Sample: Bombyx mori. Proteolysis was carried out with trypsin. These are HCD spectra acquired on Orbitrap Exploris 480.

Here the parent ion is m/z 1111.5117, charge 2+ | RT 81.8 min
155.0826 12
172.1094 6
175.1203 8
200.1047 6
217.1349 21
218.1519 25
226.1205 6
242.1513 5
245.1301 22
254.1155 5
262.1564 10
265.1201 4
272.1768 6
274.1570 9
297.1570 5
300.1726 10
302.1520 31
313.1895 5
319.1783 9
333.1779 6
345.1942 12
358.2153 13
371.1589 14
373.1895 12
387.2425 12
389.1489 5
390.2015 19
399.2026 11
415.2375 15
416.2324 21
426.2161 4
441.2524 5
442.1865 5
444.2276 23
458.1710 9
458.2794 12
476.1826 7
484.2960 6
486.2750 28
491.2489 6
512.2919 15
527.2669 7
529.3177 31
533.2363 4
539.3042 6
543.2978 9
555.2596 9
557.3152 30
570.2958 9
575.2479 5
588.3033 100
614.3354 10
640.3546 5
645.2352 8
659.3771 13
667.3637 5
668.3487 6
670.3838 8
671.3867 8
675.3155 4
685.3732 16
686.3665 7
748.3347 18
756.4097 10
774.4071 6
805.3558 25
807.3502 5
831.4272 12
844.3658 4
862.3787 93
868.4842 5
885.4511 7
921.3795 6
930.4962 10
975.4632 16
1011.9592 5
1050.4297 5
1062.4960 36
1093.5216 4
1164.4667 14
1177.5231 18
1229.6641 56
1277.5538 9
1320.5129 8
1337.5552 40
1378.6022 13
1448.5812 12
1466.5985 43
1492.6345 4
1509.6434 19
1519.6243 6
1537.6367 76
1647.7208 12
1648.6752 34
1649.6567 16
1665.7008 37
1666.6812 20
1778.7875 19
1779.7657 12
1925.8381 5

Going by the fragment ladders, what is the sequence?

Precursor m/z = 1111.5117, charge = 2+, neutral mass = 2221.009 Da.

y series read C-terminus first; origin at water plus a proton (19.018):
y2 218.1519: +199.1341 = maybe A + K; order not shown
y3 333.1779: +115.0260 = D
y4 390.2015: +57.0236 = G
y5 491.2489: +101.0474 = T
y6 588.3033: +97.0544 = P
y7 748.3347: +160.0314 = C(+57.02)
y8 805.3558: +57.0211 = G
y9 862.3787: +57.0229 = G
y10 975.4632: +113.0845 = L/I
y11 1062.4960: +87.0328 = S
y12 1177.5231: +115.0271 = D
y13 1337.5552: +160.0321 = C(+57.02)
y14 1466.5985: +129.0433 = E
y15 1537.6367: +71.0382 = A
y16 1665.7008: +128.0641 = Q
y17 1778.7875: +113.0867 = L/I
y18 1925.8381: +147.0506 = F
Gap from the last y ion to MH+: 296.18 = unidentified residues

b series from the N-terminal end, starting value H+ (1.007):
b? 200.1047: +199.0974 = maybe A + Q; order not shown
b? 297.1570: +97.0523 = P
b? 444.2276: +147.0706 = F
b? 557.3152: +113.0876 = L/I
b? 685.3732: +128.0580 = Q
b? 756.4097: +71.0365 = A
b? 885.4511: +129.0414 = E

Partial sequence: <199.0974>PFLQAEC[Carbamidomethyl]DSLGGC[Carbamidomethyl]PTGD<199.1341>. Leu and Ile weigh the same, so both are written L.

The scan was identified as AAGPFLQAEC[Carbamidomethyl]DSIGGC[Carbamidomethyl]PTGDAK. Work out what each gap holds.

199.0974 = AAG (calculated 199.096)
199.1341 = AK (calculated 199.132)
Total: 2220.978 Da calculated, 2221.009 Da from the precursor.

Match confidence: strong
Fragment annotation: 218.1519 (y2), 333.1779 (y3), 390.2015 (y4), 491.2489 (y5), 588.3033 (y6), 748.3347 (y7), 805.3558 (y8), 862.3787 (y9), 975.4632 (y10), 1062.4960 (y11), 1177.5231 (y12), 1337.5552 (y13), 1466.5985 (y14), 1537.6367 (y15), 1665.7008 (y16), 1778.7875 (y17), 1925.8381 (y18), 1011.9592 (y19(2+)), 200.1047 (b3), 297.1570 (b4), 444.2276 (b5), 557.3152 (b6), 685.3732 (b7), 756.4097 (b8), 885.4511 (b9), 570.2958 (y6-H2O), 844.3658 (y9-H2O), 1448.5812 (y14-H2O), 1519.6243 (y15-H2O), 1648.6752 (y16-NH3), 426.2161 (b5-H2O), 539.3042 (b6-H2O), 667.3637 (b7-H2O), 668.3487 (b7-NH3), 172.1094 (a3), 416.2324 (a5), 529.3177 (a6), 155.0826 (int. GP), 217.1349 (int. PF-CO), 226.1205 (int. AGP), 242.1513 (int. LQ), 245.1301 (int. PF), 302.1520 (int. GPF), 313.1895 (int. LQA), 358.2153 (int. PFL), 371.1589 (int. PTGD), 373.1895 (int. AGPF), 415.2375 (int. GPFL), 476.1826 (int. C[Carbamidomethyl]DSI), 486.2750 (int. PFLQ)